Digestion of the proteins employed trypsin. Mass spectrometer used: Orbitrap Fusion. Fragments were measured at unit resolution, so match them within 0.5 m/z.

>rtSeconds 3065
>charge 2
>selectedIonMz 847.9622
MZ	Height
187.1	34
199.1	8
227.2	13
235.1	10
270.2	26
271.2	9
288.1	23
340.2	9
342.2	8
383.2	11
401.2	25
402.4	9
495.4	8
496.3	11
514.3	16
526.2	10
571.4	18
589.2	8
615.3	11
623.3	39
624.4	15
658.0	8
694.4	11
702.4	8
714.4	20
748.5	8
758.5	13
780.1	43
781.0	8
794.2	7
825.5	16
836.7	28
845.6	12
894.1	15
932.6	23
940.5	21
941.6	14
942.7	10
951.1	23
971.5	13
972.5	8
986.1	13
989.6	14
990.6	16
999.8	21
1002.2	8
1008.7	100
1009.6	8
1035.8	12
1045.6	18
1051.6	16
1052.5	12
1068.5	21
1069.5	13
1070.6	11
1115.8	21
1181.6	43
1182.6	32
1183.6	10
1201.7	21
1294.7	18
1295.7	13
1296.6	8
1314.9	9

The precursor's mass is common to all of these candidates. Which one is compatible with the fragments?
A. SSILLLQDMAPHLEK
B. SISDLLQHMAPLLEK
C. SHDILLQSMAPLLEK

Answer: A (SSILLLQDMAPHLEK).

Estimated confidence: very strong, 99%
What each peak is: b3-H2O at 270.2, b3 at 288.1, b4-H2O at 383.2, b4 at 401.2, b4 13C at 402.4, b5-H2O at 496.3, b5 at 514.3, y4 at 526.2, y5 at 623.3, y5 13C at 624.4, y6 at 694.4, y7 at 825.5, y8 at 940.5, y8 13C at 941.6, y9 at 1068.5, y9 13C at 1069.5, y10 at 1181.6, y10 13C at 1182.6, y11 at 1294.7, y11 13C at 1295.7